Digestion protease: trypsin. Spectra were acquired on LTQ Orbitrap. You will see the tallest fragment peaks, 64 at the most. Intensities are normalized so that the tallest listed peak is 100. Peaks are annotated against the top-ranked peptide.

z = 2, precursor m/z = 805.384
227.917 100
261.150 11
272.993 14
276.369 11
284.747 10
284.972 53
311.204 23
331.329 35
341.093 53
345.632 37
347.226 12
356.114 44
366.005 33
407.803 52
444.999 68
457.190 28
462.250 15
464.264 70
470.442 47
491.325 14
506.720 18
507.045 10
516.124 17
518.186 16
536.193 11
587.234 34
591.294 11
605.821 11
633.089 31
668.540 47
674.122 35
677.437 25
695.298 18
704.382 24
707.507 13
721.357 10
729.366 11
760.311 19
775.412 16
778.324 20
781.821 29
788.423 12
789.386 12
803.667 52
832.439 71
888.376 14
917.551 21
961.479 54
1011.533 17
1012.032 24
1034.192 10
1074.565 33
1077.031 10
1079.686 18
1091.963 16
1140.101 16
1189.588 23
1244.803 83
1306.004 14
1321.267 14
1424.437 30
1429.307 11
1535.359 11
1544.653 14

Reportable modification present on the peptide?
Yes. Modification list: deamidation on N2 and deamidation on Q7.

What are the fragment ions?
347.23 (y3 +ISK); 462.25 (y4 +D); 591.29 (y5 +E); 704.38 (y6 +L); 775.41 (y7 +A); 832.44 (y8 +G); 961.48 (y9 +Q(deam)); 1074.57 (y10 +L); 1189.59 (y11 +D); 536.19 (b5); 778.32 (b7 +LQ(deam)); 518.19 (b5-H2O); 760.31 (b7-H2O); 888.38 (b9-H2O)

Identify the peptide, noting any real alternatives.
* TN(deam)GFDLQ(deam)GALEDISK (95%)

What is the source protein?
Aspartate aminotransferase (732869, Q1HQC7), residues 187 to 201.

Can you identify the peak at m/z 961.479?
m/z 961.479 represents y9, namely the last 9 residues (QGALEDISK), charge 1+.